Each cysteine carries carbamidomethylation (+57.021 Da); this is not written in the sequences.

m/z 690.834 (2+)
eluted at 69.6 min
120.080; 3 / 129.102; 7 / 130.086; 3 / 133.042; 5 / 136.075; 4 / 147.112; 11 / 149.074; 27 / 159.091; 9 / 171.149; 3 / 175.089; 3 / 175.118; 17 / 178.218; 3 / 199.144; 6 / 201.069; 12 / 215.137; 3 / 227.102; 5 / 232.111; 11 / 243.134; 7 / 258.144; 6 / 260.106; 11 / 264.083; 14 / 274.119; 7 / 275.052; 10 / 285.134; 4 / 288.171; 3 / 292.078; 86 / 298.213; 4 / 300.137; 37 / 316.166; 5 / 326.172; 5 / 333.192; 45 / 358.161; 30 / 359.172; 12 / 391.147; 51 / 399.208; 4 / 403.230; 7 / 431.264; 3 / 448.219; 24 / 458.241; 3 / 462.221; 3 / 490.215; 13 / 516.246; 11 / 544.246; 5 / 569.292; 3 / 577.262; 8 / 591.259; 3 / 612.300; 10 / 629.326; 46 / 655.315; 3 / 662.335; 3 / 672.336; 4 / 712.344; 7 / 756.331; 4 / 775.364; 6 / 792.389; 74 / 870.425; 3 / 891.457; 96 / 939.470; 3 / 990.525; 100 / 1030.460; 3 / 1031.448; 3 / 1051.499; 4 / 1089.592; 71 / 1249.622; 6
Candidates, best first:
  MCVVVYPEVER, high
Formula: C60H97N15O18S2
Explained intensity: 69%
Backbone bonds with an ion: 8 of 10
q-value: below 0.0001
Species: Homo sapiens
Residues whose order the peaks leave open: P7-E8, V9-E10
Peaks accounted for:
- 990.53: y8
- 891.46: y7
- 292.08: b2
- 792.39: y6
- 1089.59: y9
- 391.15: b3
- 629.33: y5
- 358.16: int. EVE
- 175.12: y1
- 264.08: a2
- 490.22: b4
- 359.17: int. CVV
- 232.11: int. CV-CO
- 260.11: int. CV
- 612.30: y5-NH3
- 403.23: y3
- 199.14: int. VV
- 775.36: y6-NH3
- 1249.62: y10
- 227.10: int. PE
- 133.04: Imm-C(cam)
- 326.17: int. PEV
- 298.21: int. VVV
- 136.08: Imm-Y
- 458.24: int. CVVV
- 462.22: a4
- 171.15: int. VV-CO
Apparently also in the isolation window: HFIEQGINVCLCQSYAK, 3+, precursor 689.66. Ions: y1 147.11, b2 285.13, b5 655.32, b6 712.34, y6 756.33, b8 939.47

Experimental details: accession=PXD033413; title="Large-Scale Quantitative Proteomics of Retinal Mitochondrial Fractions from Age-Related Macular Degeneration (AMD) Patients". Sample origin: Homo sapiens. Sample details: material: retinal pigment epithelium, organelle-enriched fraction; clinical group: early AMD (Minnesota Grading System stage 2). Proteolysis was carried out with trypsin. The spectra were recorded on Orbitrap Fusion Lumos.